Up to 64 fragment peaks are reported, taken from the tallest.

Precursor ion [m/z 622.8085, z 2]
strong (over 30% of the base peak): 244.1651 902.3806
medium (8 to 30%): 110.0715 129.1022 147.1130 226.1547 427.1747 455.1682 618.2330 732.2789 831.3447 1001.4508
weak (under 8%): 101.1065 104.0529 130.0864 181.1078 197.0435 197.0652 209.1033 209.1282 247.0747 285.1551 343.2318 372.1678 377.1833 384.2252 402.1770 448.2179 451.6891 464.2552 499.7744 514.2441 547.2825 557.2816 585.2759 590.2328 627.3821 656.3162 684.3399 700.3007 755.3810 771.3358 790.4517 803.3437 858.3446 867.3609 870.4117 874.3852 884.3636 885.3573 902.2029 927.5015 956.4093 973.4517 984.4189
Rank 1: MDAHYNVAVPK - very high, 99%
Modified residues: none
Molecular formula: C55H85N15O16S
Mass error: +0.4 ppm
Share of listed intensity explained: 87%
Backbone bonds with an ion: 10 of 10
From protein: Uncharacterized protein (SMACR_05340, A0A8S8ZSR6)
Position in protein: 161-171
Organism: Sordaria macrospora
Order taken from the database: none
Fragment assignments: 101.1065 imm. K, 104.0529 imm. M, 110.0715 imm. H, 129.1022 y1-H2O, 130.0864 y1-NH3, 147.1130 y1, 181.1078 int AH-CO, 209.1033 int AH, 226.1547 y2-H2O, 244.1651 y2, 247.0747 b2, 285.1551 int NVA, 343.2318 y3, 372.1678 int AHY, 377.1833 int YNV, 384.2252 int NVAV, 427.1747 a4, 448.2179 int YNVA, 451.6891 b8 2+, 455.1682 b4, 464.2552 y8 2+, 499.7744 y9 2+, 557.2816 y10 2+, 618.2330 b5, 627.3821 y6, 732.2789 b6, 790.4517 y7, 803.3437 a7, 831.3447 b7, 874.3852 a8, 884.3636 b8-H2O, 885.3573 b8-NH3, 902.3806 b8, 927.5015 y8, 973.4517 a9, 984.4189 b9-NH3, 1001.4508 b9

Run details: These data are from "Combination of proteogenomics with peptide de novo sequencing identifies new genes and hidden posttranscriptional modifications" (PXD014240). Taxonomy: Sordaria macrospora. Recorded for this sample: strain: R19027 (wild type); genotype: wild type; genome: PRJNA391581; material: mycelium; time: 7 days; medium: BMM liquid medium; method: trypsin digestion, pH 8. The proteins were cleaved with trypsin.